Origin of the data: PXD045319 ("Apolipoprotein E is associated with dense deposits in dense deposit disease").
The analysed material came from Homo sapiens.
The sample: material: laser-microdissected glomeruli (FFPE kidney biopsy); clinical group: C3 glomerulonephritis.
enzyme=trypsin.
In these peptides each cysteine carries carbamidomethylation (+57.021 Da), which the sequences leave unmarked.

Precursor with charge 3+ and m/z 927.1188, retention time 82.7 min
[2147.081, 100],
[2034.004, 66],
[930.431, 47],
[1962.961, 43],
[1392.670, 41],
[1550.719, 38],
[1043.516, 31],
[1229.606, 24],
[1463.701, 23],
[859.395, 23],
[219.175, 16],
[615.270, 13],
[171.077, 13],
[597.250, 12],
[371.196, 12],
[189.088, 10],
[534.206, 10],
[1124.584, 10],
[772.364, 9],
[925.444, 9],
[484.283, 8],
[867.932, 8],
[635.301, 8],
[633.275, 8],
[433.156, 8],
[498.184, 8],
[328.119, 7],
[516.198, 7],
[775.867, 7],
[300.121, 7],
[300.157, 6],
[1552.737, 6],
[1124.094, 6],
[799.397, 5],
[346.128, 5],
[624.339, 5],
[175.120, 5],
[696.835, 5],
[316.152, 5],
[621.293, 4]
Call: STQ[Deamidated]DTVIALDALSAYWIASHTTEER
Assignment confidence: 0.99
Chemical formula: C121H187N31O44
Intensity explained: 84%
Bond coverage: 17 of 24
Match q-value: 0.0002
Peaks accounted for: 171.077 [b2-H2O] | 175.120 [y1] | 189.088 [b2] | 300.121 [b3-H2O] | 300.157 [int(ALD)] | 316.152 [int(DTV)] | 346.128 [int(TQ[Deamidated]D)] | 371.196 [int(ALDA)] | 433.156 [b4] | 516.198 [b5-H2O] | 534.206 [b5] | 615.270 [b6-H2O] | 633.275 [b6] | 635.301 [y5] | 696.835 [y11^2+] | 772.364 [y6] | 775.867 [y13^2+] | 859.395 [y7] | 867.932 [y15^2+] | 925.444 [y16^2+] | 930.431 [y8] | 1043.516 [y9] | 1392.670 [y11] | 1463.701 [y12] | 1550.719 [y13] | 1962.961 [y17] | 2034.004 [y18] | 2147.081 [y19]